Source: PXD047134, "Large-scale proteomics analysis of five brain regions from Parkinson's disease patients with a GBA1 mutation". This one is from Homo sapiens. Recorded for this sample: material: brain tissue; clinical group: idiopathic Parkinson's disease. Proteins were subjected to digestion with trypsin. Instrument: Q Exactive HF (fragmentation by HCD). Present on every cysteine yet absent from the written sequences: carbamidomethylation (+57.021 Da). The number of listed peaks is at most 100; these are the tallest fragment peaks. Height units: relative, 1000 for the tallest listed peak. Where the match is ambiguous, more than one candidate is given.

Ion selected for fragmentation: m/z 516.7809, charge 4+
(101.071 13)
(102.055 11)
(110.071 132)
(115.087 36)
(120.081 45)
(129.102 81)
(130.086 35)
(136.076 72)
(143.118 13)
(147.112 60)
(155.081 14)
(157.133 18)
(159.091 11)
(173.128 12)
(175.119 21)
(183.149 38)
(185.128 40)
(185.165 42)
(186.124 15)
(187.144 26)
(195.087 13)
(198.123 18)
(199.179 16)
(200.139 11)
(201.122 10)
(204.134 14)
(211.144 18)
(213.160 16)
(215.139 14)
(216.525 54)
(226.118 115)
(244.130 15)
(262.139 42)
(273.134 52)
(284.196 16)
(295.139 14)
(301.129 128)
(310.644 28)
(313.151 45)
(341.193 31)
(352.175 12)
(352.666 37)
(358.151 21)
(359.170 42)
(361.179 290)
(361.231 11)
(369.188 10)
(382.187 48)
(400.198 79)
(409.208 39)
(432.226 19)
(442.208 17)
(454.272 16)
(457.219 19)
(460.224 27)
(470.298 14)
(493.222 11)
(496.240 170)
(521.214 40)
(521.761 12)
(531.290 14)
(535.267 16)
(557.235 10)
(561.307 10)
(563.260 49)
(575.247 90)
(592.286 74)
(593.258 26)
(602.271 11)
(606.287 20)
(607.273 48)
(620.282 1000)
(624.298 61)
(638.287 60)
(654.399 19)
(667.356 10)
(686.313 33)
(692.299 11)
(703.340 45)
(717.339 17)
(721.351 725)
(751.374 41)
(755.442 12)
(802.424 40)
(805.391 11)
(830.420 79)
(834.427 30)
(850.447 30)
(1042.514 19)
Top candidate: VLKEPVNLEGDDTSLIHGK
Estimated probability: 90%
Also possible: none found
Mods: none | Error: +2.2 ppm | From protein: Sodium-dependent neutral amino acid transporter B(0)AT2 (SLC6A15, Q9H2J7) | Protein positions: 662-680 | Order taken from the database: V1-L2, K3-E4, P5-E9, G10-D12, S14-L15
Fragment ions: 102.055 -> Imm-E; 110.071 -> Imm-H; 129.102 -> y1-H2O; 130.086 -> y1-NH3; 147.112 -> y1; 185.165 -> a2; 186.124 -> y2-H2O; 204.134 -> y2; 213.160 -> b2; 341.193 -> y3; 454.272 -> y4; 470.298 -> b4; 521.761 -> y10(2+); 654.399 -> y6; 755.442 -> y7; 1042.514 -> y10